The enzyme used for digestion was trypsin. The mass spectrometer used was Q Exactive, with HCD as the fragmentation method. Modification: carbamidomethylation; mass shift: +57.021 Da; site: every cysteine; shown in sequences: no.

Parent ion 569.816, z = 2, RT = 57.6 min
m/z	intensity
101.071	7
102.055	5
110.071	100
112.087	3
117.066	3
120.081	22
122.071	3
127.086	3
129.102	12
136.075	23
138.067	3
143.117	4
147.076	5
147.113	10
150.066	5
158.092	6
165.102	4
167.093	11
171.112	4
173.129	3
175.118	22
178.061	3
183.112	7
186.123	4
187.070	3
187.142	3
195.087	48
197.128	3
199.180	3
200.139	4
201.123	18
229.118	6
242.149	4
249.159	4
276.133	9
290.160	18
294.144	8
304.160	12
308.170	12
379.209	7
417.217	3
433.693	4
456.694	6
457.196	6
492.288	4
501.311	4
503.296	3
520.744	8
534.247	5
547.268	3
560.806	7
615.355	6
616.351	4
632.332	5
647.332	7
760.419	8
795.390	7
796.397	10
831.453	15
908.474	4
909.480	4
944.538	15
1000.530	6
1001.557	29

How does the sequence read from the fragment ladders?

Precursor (2+) at m/z 569.816: neutral mass 1137.617 Da.

The y series goes from the C-terminus, and its starting value is water plus a proton (19.018):
y1 175.118: +156.100 = R
y2 304.160: +129.042 = E
y4 534.247: +230.087 = a gap that may be E + T (this step gives no order)
y5 647.332: +113.085 = L/I
y6 760.419: +113.087 = L/I
y7 831.453: +71.034 = A
y8 944.538: +113.085 = L/I
y9 1001.557: +57.019 = G
Gap between the last y ion and the whole peptide (MH+): 137.07 = H

From the N-terminus, the b series, with one proton (1.007) as its origin:
b2 195.087: +194.080 = a gap that may be G + H (this step gives no order)
b3 308.170: +113.083 = L/I
b4 379.209: +71.039 = A
b5 492.288: +113.079 = L/I

Combined: HGLALL[230.087 Da]ER. These steps give only the mass of each gap. L is written for L/I.

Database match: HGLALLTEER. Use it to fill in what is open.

TE weighs 230.090, for the gap of 230.087.
Total: 1137.614 Da calculated, 1137.617 Da from the precursor.

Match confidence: 99%
Labelled peaks:
- imm. E, 102.055
- imm. H, 110.071
- imm. R-NH3, 112.087
- GL-CO internal, 143.117
- y1-NH3, 158.092
- a2, 167.093
- GL internal, 171.112
- y1, 175.118
- b2, 195.087
- GLA internal, 242.149
- b3-H2O, 290.160
- y2, 304.160
- b3, 308.170
- b4, 379.209
- b5, 492.288
- y4, 534.247
- p-H2O^2+, 560.806
- y5, 647.332
- y6, 760.419
- y7, 831.453
- y8, 944.538
- y9, 1001.557